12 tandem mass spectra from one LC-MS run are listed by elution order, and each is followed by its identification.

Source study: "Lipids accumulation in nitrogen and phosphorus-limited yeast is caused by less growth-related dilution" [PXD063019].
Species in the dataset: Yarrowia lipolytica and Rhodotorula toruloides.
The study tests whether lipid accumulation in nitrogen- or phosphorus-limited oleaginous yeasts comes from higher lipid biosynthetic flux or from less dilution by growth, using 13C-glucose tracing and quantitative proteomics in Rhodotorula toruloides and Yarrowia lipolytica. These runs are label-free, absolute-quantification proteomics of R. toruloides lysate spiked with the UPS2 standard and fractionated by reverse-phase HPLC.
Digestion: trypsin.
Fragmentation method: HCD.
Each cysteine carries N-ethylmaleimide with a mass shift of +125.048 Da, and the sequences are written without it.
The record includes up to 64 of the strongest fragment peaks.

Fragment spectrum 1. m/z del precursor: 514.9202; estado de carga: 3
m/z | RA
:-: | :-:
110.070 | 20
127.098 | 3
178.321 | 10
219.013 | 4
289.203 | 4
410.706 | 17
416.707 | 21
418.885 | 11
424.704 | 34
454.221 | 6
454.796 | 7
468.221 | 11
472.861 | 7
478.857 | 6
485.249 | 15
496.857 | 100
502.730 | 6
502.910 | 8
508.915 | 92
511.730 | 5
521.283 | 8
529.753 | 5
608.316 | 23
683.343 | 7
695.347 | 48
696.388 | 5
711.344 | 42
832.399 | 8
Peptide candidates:
  ARQEPEHSSFAQR, 0.90
Elemental formula: C64H99N23O22
Matched intensity: 65%
Cleavages seen: 5 of 12
Order taken from the database: A1-E4, P5-E6, F10-R13
Fragment ions: p-H2O+++ 508.915 | y6+ 695.347 | b6+ 711.344 | b7++ 424.704 | y5+ 608.316 | y7++ 416.707 | Imm-H 110.070 | b4+ 485.249 | b8++ 468.221 | y4+ 521.283 | y7+ 832.399 | a6+ 683.343 | b9-H2O++ 502.730 | y9++ 529.753 | b9++ 511.730

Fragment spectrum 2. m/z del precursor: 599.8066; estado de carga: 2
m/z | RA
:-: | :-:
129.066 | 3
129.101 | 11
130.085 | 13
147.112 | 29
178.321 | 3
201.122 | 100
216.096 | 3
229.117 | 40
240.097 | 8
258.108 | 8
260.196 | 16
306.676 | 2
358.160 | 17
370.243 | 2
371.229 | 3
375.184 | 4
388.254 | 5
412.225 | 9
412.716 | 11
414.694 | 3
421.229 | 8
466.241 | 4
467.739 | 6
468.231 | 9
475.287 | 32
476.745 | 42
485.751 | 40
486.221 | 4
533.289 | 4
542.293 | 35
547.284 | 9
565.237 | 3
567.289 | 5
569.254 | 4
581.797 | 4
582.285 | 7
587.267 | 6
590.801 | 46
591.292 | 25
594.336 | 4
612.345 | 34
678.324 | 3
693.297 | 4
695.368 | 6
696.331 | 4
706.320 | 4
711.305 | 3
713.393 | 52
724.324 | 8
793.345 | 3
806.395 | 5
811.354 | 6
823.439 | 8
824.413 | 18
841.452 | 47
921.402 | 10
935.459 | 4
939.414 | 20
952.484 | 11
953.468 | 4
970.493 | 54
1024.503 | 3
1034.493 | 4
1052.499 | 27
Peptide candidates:
  DLEQTHSQIK, 0.99
Elemental formula: C50H83N15O19
Matched intensity: 89%
Cleavages seen: 9 of 9
Order taken from the database: none
Fragment ions: a2+ 201.122 | y8+ 970.493 | y6+ 713.393 | y7+ 841.452 | p-H2O++ 590.801 | y8-H2O++ 476.745 | y8++ 485.751 | b2+ 229.117 | y9++ 542.293 | y5+ 612.345 | y4+ 475.287 | y1+ 147.112 | b9+ 1052.499 | p-NH3++ 591.292 | b8+ 939.414 | b3+ 358.160 | y2+ 260.196 | y1-NH3+ 130.085 | y8-H2O+ 952.484 | y1-H2O+ 129.101 | y7-NH3++ 412.716 | b8-H2O+ 921.402 | y7-H2O++ 412.225 | y7++ 421.229 | y7-H2O+ 823.439 | b6+ 724.324 | int. EQ-H2O 240.097 | int. EQ 258.108 | b5+ 587.267 | b7+ 811.354 | y3+ 388.254 | b6-H2O+ 706.320 | a6+ 696.331 | b9-H2O+ 1034.493 | y9-H2O++ 533.289 | y8-NH3+ 953.468 | b4+ 486.221 | b5-H2O+ 569.254 | int. HSQI 466.241 | y5-H2O+ 594.336 | int. SQ 216.096 | a9+ 1024.503 | y3-NH3+ 371.229 | b7-H2O+ 793.345 | y5++ 306.676 | y3-H2O+ 370.243

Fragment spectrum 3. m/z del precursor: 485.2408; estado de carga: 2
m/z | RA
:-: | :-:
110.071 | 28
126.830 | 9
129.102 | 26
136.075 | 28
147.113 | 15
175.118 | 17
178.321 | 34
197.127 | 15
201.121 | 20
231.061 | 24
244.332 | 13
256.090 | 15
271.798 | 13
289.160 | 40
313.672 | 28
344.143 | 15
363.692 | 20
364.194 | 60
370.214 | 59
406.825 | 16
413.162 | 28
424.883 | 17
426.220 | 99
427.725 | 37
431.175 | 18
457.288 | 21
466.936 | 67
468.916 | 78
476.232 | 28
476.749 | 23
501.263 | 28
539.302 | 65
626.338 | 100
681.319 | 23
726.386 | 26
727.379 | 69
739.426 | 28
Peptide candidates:
  DDLSLHGGR, 0.99
Elemental formula: C39H64N14O15
Matched intensity: 53%
Cleavages seen: 7 of 8
Order taken from the database: none
Fragment ions: y6+ 626.338 | y4+ 426.220 | y5+ 539.302 | y7++ 370.214 | y3+ 289.160 | y8++ 427.725 | Imm-H 110.071 | y7+ 739.426 | y6++ 313.672 | b4-H2O+ 413.162 | p-H2O++ 476.232 | b2+ 231.061 | b6+ 681.319 | int. LS 201.121 | b4+ 431.175 | y1+ 175.118 | b3+ 344.143

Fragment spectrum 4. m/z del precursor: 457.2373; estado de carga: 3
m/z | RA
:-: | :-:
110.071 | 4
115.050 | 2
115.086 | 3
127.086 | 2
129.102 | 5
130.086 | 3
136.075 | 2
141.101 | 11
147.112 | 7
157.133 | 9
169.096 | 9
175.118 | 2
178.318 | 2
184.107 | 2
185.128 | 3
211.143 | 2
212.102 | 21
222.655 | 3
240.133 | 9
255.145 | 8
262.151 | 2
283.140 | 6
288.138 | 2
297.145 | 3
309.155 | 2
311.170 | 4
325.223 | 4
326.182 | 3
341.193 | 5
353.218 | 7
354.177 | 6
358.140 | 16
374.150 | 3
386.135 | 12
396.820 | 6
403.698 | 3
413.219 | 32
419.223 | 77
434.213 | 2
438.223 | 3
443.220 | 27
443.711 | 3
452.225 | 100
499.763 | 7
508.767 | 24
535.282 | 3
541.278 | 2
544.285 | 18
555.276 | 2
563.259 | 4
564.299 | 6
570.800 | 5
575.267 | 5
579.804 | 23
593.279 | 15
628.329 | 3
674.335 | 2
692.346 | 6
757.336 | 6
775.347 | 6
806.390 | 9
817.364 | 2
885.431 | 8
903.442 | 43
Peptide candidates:
  GGPAALPNVHDGHK, 0.99
Elemental formula: C59H92N20O18
Matched intensity: 81%
Cleavages seen: 10 of 13
Order taken from the database: H10-D11, G12-H13
Fragment ions: y8++ 452.225 | y12+++ 419.223 | y8+ 903.442 | y8-H2O++ 443.220 | y9++ 508.767 | y11++ 579.804 | b3+ 212.102 | y10++ 544.285 | y5+ 593.279 | int. PA-CO 141.101 | int. PA 169.096 | int. PAA 240.133 | int. AL-CO 157.133 | y7+ 806.390 | a4+ 255.145 | y8-H2O+ 885.431 | y9-H2O++ 499.763 | int. PAAL 353.218 | y1+ 147.112 | b5+ 354.177 | b4+ 283.140 | y6+ 692.346 | y3+ 341.193 | y5-H2O+ 575.267 | y11-H2O++ 570.800 | y1-H2O+ 129.102 | Imm-H 110.071 | int. PNVHD 563.259 | int. PNV 311.170 | y8-NH3++ 443.711 | y10-H2O++ 535.282 | int. AL 185.128 | y7++ 403.698 | y12++ 628.329 | y5++ 297.145 | a5+ 326.182 | y1-NH3+ 130.086 | int. LP 211.143 | a3+ 184.107 | y5-H2O++ 288.138 | b2+ 115.050 | y6-H2O+ 674.335

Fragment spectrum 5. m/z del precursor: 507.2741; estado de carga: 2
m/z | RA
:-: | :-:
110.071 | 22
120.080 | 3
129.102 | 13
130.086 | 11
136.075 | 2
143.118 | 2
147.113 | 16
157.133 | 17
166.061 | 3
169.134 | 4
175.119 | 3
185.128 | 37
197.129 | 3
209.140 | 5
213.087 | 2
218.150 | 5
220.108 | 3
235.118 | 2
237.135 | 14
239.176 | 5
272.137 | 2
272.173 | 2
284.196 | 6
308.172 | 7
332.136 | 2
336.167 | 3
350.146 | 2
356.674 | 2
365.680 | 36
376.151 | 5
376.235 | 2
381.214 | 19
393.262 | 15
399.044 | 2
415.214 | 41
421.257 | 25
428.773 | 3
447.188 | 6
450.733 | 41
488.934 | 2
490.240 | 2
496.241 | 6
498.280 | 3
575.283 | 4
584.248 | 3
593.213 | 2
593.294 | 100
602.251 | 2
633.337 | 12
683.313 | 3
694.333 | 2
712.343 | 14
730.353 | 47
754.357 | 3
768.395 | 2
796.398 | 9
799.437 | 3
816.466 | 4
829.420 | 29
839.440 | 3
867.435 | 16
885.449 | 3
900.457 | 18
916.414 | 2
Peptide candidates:
  IAVHPDYAK, 0.99
Elemental formula: C47H72N12O13
Matched intensity: 89%
Cleavages seen: 8 of 8
Order taken from the database: none
Fragment ions: y5+ 593.294 | y6+ 730.353 | y8++ 450.733 | y7++ 415.214 | b2+ 185.128 | y6++ 365.680 | y7+ 829.420 | b4+ 421.257 | Imm-H 110.071 | y3+ 381.214 | y8+ 900.457 | a2+ 157.133 | b8+ 867.435 | y1+ 147.113 | a4+ 393.262 | y6-H2O+ 712.343 | int. VH 237.135 | y1-H2O+ 129.102 | b6+ 633.337 | y1-NH3+ 130.086 | b7+ 796.398 | int. AVH 308.172 | y4+ 496.241 | int. PDYA 447.188 | b3+ 284.196 | int. PDY 376.151 | int. VH-CO 209.140 | y2+ 218.150 | y5-H2O+ 575.283 | a8+ 839.440 | Imm-Y 136.075 | int. PD 213.087 | int. HP 235.118 | int. HPD 350.146 | y6-H2O++ 356.674

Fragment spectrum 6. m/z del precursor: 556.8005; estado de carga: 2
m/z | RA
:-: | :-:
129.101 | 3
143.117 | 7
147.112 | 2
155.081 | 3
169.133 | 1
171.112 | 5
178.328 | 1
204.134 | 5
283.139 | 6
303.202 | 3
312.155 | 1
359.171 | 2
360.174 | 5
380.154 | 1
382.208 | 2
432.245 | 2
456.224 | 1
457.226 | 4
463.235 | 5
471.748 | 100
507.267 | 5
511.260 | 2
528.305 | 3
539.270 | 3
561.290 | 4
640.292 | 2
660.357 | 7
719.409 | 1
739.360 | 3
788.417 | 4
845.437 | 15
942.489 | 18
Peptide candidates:
  VAPGQVEEVGK, 0.99
Elemental formula: C48H81N13O17
Matched intensity: 89%
Cleavages seen: 10 of 10
Order taken from the database: none
Fragment ions: y9++ 471.748 | y9+ 942.489 | y8+ 845.437 | a2+ 143.117 | y6+ 660.357 | int. PGQ 283.139 | b2+ 171.112 | y9-NH3++ 463.235 | y10++ 507.267 | y2+ 204.134 | int. VEEV 457.226 | y5+ 561.290 | y7+ 788.417 | int. PG 155.081 | y1-H2O+ 129.101 | y3+ 303.202 | int. PGQVEE 640.292 | y1+ 147.112 | y4+ 432.245 | int. PGQV 382.208

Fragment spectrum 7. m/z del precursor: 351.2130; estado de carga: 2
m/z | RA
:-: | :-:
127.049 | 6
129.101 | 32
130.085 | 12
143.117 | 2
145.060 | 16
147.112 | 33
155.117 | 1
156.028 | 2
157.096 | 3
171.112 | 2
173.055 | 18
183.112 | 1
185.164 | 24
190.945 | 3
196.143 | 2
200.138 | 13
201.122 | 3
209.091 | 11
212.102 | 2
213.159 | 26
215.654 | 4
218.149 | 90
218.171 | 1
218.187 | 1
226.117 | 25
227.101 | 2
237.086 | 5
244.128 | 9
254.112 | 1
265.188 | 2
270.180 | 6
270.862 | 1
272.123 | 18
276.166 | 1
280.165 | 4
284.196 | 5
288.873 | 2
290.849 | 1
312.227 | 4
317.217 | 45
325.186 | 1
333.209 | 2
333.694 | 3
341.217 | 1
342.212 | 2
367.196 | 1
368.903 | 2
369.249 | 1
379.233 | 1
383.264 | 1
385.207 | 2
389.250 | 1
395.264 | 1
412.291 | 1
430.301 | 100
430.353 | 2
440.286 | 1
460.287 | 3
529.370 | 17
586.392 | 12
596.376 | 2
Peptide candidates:
  DGVLVAK, 0.99
Elemental formula: C31H56N8O10
Matched intensity: 84%
Cleavages seen: 6 of 6
Order taken from the database: none
Fragment ions: y4+ 430.301 | y2+ 218.149 | y3+ 317.217 | y1+ 147.112 | y1-H2O+ 129.101 | int. VL 213.159 | int. VL-CO 185.164 | b2+ 173.055 | b3+ 272.123 | y5+ 529.370 | a2+ 145.060 | y2-H2O+ 200.138 | y1-NH3+ 130.085 | y6+ 586.392 | a3+ 244.128 | int. GVL 270.180 | int. LVA 284.196 | y4++ 215.654 | int. VLV 312.227 | y2-NH3+ 201.122 | int. GV 157.096 | b4+ 385.207 | int. VA 171.112 | int. VA-CO 143.117 | y5++ 265.188 | b4-H2O+ 367.196 | b3-H2O+ 254.112 | int. GVLV 369.249 | y4-H2O+ 412.291 | int. VLVA 383.264

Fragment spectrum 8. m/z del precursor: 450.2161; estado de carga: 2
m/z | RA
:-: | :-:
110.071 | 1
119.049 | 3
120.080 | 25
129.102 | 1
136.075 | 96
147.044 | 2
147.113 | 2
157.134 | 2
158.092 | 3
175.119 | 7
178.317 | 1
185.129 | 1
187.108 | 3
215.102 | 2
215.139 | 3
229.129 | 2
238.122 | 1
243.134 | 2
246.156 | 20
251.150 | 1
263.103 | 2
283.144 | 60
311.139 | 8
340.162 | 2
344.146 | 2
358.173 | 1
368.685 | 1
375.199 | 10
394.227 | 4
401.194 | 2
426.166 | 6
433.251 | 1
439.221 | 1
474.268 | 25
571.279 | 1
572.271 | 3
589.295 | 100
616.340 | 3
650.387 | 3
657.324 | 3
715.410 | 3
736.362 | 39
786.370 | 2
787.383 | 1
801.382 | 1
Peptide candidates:
  YFDVEAR, 0.99
Elemental formula: C41H58N10O13
Matched intensity: 90%
Cleavages seen: 6 of 6
Order taken from the database: none
Fragment ions: y5+ 589.295 | Imm-Y 136.075 | a2+ 283.144 | y6+ 736.362 | y4+ 474.268 | Imm-F 120.080 | y2+ 246.156 | y3+ 375.199 | b2+ 311.139 | y1+ 175.119 | b3+ 426.166 | int. DV-CO 187.108 | y1-NH3+ 158.092 | y5-NH3+ 572.271 | y2-NH3+ 229.129 | int. FD 263.103 | int. DVE 344.146 | int. DV 215.102 | y6++ 368.685 | y3-NH3+ 358.173 | y5-H2O+ 571.279

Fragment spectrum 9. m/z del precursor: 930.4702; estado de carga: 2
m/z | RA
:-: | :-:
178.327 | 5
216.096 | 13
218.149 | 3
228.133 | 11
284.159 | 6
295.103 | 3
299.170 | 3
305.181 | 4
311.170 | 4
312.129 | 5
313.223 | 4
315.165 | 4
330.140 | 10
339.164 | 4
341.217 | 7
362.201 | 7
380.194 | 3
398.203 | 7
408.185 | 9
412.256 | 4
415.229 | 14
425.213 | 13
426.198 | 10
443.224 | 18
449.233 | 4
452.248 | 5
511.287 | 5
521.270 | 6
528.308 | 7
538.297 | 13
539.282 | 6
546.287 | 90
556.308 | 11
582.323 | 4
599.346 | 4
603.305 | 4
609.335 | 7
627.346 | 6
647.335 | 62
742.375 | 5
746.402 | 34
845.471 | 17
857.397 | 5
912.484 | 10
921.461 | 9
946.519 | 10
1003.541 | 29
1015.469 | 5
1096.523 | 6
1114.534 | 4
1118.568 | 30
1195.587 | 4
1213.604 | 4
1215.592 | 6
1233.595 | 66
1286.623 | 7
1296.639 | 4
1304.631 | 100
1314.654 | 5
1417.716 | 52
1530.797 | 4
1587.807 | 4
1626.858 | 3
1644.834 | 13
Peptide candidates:
  SQGGLLADDGTVVTPSGSAK, 0.99
Elemental formula: C77H130N22O31
Matched intensity: 88%
Cleavages seen: 17 of 19
Order taken from the database: S1-Q2, A19-K20
Fragment ions: y14+ 1304.631 | y6+ 546.287 | y13+ 1233.595 | y7+ 647.335 | y15+ 1417.716 | y8+ 746.402 | y12+ 1118.568 | y11+ 1003.541 | b5+ 443.224 | y9+ 845.471 | a5+ 415.229 | b6-H2O+ 538.297 | b2+ 216.096 | b5-H2O+ 425.213 | y18+ 1644.834 | int. GGL 228.133 | b6+ 556.308 | y10+ 946.519 | b5-NH3+ 426.198 | b4+ 330.140 | p-H2O++ 921.461 | b7-H2O+ 609.335 | y14-H2O+ 1286.623 | int. GGLL 341.217 | y4+ 362.201 | y13-H2O+ 1215.592 | b7+ 627.346 | b12-H2O+ 1096.523 | b6-NH3+ 539.282 | b9+ 857.397 | b8+ 742.375 | b11+ 1015.469 | b14+ 1314.654 | b4-H2O+ 312.129 | y16+ 1530.797 | y5+ 449.233 | b13-H2O+ 1195.587 | b14-H2O+ 1296.639 | b13+ 1213.604 | y17+ 1587.807 | b12+ 1114.534 | y3+ 305.181 | a7+ 599.346 | y2+ 218.149

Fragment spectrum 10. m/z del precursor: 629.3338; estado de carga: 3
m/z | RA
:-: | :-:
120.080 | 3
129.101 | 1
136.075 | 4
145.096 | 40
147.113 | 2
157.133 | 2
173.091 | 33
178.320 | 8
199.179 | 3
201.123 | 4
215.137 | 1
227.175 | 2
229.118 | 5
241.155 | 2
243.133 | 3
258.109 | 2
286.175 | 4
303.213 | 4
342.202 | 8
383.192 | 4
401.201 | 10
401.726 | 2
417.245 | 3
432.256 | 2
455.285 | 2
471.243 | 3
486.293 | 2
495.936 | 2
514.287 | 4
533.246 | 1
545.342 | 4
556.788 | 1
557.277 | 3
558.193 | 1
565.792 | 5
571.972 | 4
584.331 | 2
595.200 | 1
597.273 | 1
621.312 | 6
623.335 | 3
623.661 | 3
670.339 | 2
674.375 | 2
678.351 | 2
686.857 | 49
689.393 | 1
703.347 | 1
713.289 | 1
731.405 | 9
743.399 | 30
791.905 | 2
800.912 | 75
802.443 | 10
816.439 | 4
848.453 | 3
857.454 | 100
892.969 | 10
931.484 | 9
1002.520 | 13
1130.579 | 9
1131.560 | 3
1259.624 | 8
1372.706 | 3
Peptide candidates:
  TALDILEQAEAGEIERK, 0.99
Elemental formula: C80H136N22O30
Matched intensity: 91%
Cleavages seen: 15 of 16
Order taken from the database: G12-E13
Fragment ions: y15++ 857.454 | y14++ 800.912 | y12++ 686.857 | a2+ 145.096 | b2+ 173.091 | y13++ 743.399 | y9+ 1002.520 | b4+ 401.201 | y16++ 892.969 | y7+ 802.443 | y8+ 931.484 | y6+ 731.405 | y10+ 1130.579 | y11+ 1259.624 | int. LDI 342.202 | y11-H2O++ 621.312 | int. LD 229.118 | y10++ 565.792 | b3+ 286.175 | int. LD-CO 201.123 | y4+ 545.342 | b5+ 514.287 | y15+++ 571.972 | b4-H2O+ 383.192 | y2+ 303.213 | int. LE 243.133 | y15-H2O++ 848.453 | y10-NH3++ 557.277 | p-H2O+++ 623.335 | int. DILE 471.243 | p-NH3+++ 623.661 | int. IL-CO 199.179 | y12+ 1372.706 | y3+ 432.256 | y14-H2O++ 791.905 | int. EQ 258.109 | a5+ 486.293 | y1+ 147.113 | y7++ 401.726 | int. IL 227.175 | int. LDIL 455.285 | y10-H2O++ 556.788 | int. LE-CO 215.137 | y1-H2O+ 129.101

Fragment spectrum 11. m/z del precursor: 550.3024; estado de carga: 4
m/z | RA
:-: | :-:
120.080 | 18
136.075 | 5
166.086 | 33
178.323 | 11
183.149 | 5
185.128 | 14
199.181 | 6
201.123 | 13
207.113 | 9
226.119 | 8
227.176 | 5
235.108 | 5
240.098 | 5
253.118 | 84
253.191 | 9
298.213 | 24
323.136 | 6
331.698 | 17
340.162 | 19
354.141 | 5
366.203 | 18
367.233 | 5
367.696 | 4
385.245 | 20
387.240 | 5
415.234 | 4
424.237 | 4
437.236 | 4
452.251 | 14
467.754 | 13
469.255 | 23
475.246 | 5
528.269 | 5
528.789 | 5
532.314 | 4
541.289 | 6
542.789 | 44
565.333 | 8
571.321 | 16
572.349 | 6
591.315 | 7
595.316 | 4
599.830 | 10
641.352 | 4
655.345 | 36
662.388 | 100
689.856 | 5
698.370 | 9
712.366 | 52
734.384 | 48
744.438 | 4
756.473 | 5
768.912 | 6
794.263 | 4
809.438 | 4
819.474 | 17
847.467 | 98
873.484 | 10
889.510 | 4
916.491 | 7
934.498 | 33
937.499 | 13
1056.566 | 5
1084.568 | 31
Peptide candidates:
  SFHRPALQFPQNIPIGFTK, 0.99
Elemental formula: C104H156N28O25
Matched intensity: 42%
Cleavages seen: 11 of 18
Order taken from the database: S1-F2, H3-R4, P5-L7, G16-K19
Fragment ions: y6+ 662.388 | b12++ 712.366 | b9++ 542.789 | b11++ 655.345 | b9+ 1084.568 | b8++ 469.255 | int. PQN 340.162 | Imm-F 120.080 | y6++ 331.698 | y4+ 452.251 | b8+ 937.499 | a2+ 207.113 | y5+ 565.333 | b10++ 591.315 | b13++ 768.912 | b12+++ 475.246 | b4+ 528.269 | b2+ 235.108 | int. PIGF 415.234 | b7+ 809.438 | b11+++ 437.236 | y8+ 889.510

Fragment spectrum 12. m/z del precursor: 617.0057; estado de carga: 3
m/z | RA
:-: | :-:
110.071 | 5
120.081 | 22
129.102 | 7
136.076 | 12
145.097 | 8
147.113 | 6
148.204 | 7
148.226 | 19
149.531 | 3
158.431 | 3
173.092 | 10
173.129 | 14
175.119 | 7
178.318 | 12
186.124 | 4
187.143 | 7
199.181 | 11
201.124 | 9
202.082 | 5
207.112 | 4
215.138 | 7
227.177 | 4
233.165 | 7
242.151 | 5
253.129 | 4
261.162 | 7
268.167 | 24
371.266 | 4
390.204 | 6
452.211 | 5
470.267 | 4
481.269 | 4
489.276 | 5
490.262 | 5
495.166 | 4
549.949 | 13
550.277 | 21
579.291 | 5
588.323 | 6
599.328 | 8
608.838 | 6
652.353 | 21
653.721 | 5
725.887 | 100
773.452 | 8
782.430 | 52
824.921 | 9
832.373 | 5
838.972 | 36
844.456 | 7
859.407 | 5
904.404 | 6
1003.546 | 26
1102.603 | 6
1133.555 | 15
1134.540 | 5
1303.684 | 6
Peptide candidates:
  ATLIFSNVTEEDILRK, 0.99
Elemental formula: C82H137N21O27
Matched intensity: 64%
Cleavages seen: 9 of 15
Order taken from the database: A1-T2, T9-E10, E11-R15
Fragment ions: y12++ 725.887 | y13++ 782.430 | y14++ 838.972 | y8+ 1003.546 | b3-H2O+ 268.167 | Imm-F 120.081 | y11++ 652.353 | int. VT-CO 173.129 | int. LI-CO 199.181 | b2+ 173.092 | int. VT 201.124 | a2+ 145.097 | y6+ 773.452 | int. TL-CO 187.143 | y1-H2O+ 129.102 | int. IF 261.162 | int. TL 215.138 | int. IF-CO 233.165 | y11+ 1303.684 | y1+ 147.113 | y9+ 1102.603 | y10++ 608.838 | int. SN 202.082 | int. LI 227.177